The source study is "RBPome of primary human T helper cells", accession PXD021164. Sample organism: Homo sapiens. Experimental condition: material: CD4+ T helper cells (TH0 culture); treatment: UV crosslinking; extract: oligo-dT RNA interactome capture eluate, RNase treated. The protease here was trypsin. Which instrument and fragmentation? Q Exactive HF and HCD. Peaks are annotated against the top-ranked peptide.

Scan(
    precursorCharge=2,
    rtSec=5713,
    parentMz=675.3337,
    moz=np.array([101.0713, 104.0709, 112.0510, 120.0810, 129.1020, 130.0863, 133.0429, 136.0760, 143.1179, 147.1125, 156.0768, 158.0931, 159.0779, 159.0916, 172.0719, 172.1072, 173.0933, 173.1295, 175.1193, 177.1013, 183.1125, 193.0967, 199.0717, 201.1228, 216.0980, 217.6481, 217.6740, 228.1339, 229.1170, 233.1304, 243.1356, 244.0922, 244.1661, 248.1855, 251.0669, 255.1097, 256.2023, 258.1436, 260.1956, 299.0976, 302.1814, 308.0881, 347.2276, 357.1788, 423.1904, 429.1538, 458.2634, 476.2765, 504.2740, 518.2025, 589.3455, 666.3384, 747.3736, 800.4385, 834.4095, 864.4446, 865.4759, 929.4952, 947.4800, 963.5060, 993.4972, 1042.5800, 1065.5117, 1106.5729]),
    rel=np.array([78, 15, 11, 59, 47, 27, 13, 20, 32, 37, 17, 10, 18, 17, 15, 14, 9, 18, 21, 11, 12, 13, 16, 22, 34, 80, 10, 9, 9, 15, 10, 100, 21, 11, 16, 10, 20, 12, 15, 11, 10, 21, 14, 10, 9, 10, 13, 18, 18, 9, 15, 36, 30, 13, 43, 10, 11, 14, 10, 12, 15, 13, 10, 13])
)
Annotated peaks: 101.07: a1; 129.10: y1-H2O; 130.09: y1-NH3; 147.11: y1; 216.10: a2; 244.09: b2; 260.20: y2; 347.23: y3; 357.18: b3; 458.26: y4-H2O; 476.28: y4; 589.35: y5; 666.34: precursor-H2O 2+; 864.44: y7; 929.50: y8-CH4SO; 993.50: y8; 1042.58: y9-CH4SO; 1106.57: y9
Call: [Carbamidomethyl]-ADLEM[Oxidation]QIESLK (possible, 50%); else AD[Carbamidomethyl]LEM[Oxidation]QIESLK (unlikely, 25%)